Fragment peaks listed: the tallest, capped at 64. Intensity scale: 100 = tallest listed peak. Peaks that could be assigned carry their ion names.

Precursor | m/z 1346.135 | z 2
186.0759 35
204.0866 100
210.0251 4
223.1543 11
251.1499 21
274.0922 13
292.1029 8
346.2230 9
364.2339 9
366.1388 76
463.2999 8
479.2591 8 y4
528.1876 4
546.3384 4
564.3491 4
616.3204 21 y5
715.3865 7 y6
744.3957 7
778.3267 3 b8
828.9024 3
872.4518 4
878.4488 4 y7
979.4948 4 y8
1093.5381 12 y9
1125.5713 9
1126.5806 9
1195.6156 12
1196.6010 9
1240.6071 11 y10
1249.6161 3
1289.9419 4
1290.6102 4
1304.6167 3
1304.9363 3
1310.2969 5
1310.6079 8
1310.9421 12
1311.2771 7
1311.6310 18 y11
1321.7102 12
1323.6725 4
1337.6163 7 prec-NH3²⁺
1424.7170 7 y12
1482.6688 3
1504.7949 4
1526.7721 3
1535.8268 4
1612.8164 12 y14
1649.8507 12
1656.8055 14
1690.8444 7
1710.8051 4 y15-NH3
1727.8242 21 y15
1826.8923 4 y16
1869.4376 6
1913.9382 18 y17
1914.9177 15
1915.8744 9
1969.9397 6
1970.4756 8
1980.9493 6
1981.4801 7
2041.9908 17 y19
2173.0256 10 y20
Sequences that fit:
  TGC(+57.02)SLMGASVDSTLAFNTYVHFQGK 0.99
Mods: carbamidomethylation on C3; Matched intensity: 26%; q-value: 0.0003; Taxon: Homo sapiens; Order not shown by the fragments: T1-L5, G7-A8, S12-T13, F22-K25

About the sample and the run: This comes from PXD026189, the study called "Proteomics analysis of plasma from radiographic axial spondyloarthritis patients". The sample comes from Homo sapiens. Experimental condition: material: depleted plasma; treatment: adalimumab; clinical group: axial spondyloarthritis, non-responder. Enzymatic digestion was performed using trypsin. Source instrument: Q Exactive HF.